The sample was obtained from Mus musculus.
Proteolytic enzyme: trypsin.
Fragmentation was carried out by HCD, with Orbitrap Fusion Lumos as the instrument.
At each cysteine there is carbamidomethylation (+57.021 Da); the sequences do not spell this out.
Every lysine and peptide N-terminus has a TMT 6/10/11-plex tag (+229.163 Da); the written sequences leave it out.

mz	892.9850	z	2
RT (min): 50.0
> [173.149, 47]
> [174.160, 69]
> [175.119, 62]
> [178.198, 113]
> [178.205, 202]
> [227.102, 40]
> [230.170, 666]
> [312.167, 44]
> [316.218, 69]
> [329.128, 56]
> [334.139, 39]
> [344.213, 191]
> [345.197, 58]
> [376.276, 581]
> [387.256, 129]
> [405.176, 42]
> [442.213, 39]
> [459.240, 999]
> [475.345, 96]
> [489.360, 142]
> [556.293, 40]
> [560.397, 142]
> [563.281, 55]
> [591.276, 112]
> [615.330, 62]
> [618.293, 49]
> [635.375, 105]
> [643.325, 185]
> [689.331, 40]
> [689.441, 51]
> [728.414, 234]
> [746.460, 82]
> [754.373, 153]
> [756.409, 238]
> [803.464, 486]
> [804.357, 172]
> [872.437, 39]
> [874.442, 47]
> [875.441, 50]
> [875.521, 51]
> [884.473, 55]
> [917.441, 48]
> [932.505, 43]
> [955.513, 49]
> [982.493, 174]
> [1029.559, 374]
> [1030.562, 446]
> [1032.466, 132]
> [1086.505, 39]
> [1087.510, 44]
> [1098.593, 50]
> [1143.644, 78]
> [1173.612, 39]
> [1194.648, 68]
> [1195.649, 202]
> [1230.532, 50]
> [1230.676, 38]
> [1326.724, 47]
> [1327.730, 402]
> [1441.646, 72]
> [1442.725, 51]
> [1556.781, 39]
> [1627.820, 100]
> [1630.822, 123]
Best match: NDPSLPEPACVK [confident, 99%]
Mods: only the fixed ones
Formula: C72[13C]8H131N17[15N]2O24S
Error: +0.6 ppm
Bonds covered: 10 of 11
Protein match: Asparagine--tRNA ligase, cytoplasmic (Nars1, Q8BP47)
Residues: 116-127
Measured neutral mass: 1783.955 Da
Order not fixed by the main ion series: P8-A9
Interpreted peaks:
mz,ion
227.102,PE internal
230.170,cleaved tag
316.218,a1
329.128,PAC internal
344.213,b1
376.276,y1
442.213,b2-NH3
459.240,b2
475.345,y2
556.293,b3
615.330,a4
635.375,y3
643.325,b4
728.414,a5
756.409,b5
803.464,y5
884.473,precursor-NH3(2+)
932.505,y6
1029.559,y7
1030.562,y7 13C
1326.724,y10